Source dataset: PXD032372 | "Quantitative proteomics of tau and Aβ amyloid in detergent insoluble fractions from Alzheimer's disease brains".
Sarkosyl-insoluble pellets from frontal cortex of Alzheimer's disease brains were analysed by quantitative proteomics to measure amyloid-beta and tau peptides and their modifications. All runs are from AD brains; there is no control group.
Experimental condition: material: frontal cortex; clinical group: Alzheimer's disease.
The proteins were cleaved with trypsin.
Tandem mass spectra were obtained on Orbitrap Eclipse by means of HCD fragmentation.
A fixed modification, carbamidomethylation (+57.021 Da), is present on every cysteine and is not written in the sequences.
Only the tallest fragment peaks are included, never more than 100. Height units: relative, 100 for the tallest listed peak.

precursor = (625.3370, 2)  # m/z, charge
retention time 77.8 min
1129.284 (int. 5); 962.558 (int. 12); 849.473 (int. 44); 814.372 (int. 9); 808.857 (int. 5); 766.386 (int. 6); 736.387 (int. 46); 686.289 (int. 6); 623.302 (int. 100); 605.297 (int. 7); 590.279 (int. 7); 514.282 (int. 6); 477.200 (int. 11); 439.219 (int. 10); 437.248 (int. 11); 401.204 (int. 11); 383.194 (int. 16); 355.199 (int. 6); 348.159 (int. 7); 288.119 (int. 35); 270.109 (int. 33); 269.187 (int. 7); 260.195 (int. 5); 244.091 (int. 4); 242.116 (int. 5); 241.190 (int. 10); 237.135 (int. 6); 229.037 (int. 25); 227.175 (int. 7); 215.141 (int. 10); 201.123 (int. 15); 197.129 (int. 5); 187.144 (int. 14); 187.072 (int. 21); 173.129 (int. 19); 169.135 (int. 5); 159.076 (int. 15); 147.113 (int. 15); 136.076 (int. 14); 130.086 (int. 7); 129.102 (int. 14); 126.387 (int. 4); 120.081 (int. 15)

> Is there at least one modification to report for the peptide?
Negative.

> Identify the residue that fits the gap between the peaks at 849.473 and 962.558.
For a gap of 113.085, the match is leucine or isoleucine (L/I), with residue mass 113.084.

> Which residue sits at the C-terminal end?
Lysine, K.

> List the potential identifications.
DATLLLPSYEK, firm

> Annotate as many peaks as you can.
129.10 y1-H2O+ | 130.09 y1-NH3+ | 136.08 imm. Y | 147.11 y1+ | 159.08 a2+ | 187.07 b2+ | 187.14 internal-TL-CO | 197.13 internal-TL-H2O | 215.14 internal-TL | 227.18 internal-LL | 270.11 b3-H2O+ | 288.12 b3+ | 383.19 b4-H2O+ | 401.20 b4+ | 439.22 y3+ | 477.20 internal-PSYE | 605.30 y5-H2O+ | 623.30 y5+ | 736.39 y6+ | 849.47 y7+ | 962.56 y8+